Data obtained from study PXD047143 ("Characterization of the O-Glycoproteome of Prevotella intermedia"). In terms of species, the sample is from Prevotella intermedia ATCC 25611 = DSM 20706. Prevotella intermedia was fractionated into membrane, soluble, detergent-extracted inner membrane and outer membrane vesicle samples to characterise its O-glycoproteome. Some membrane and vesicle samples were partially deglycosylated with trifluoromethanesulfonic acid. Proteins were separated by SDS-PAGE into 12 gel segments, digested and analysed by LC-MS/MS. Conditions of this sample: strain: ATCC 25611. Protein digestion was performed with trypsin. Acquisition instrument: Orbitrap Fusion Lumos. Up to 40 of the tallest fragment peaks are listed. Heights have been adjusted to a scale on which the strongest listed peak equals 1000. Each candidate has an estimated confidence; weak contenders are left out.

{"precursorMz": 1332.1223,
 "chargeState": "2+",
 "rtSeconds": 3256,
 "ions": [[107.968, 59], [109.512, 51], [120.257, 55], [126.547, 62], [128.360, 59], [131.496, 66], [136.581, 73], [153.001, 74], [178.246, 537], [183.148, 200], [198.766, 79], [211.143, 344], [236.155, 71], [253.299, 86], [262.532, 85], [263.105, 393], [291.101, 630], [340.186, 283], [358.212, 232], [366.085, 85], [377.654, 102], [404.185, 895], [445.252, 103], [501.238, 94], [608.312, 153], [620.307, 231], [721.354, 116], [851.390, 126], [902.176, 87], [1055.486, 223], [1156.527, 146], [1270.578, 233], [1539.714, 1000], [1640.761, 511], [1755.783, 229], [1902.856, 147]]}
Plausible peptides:
1) M[+15.9949]E[+14.0157]IPLFFDTPTANTGFNEYAAQR | 0.90
Chemical formula: C120H175N29O38S
Mass error: -2.7 ppm
Share of listed intensity explained: 79%
Backbone bonds with an ion: 13 of 22
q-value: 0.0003
Identified fragments: y4+ = 445.252, y5+ +Y = 608.312, y7+ +NE = 851.390, y9+ +GF = 1055.486, y10+ +T = 1156.527, y11+ +N = 1270.578, y14+ +PTA = 1539.714, y15+ +T = 1640.761, y16+ +D = 1755.783, y17+ +F = 1902.856, b2+ +M[+15.9949]E[+14.0157] = 291.101, b3+ +I = 404.185, b4+ +P = 501.238, b3-CH4SO+ = 340.186, a2+ = 263.105, int IP-CO = 183.148, int IP = 211.143, int PLF = 358.212, int PLFFD = 620.307, int PLFFDT = 721.354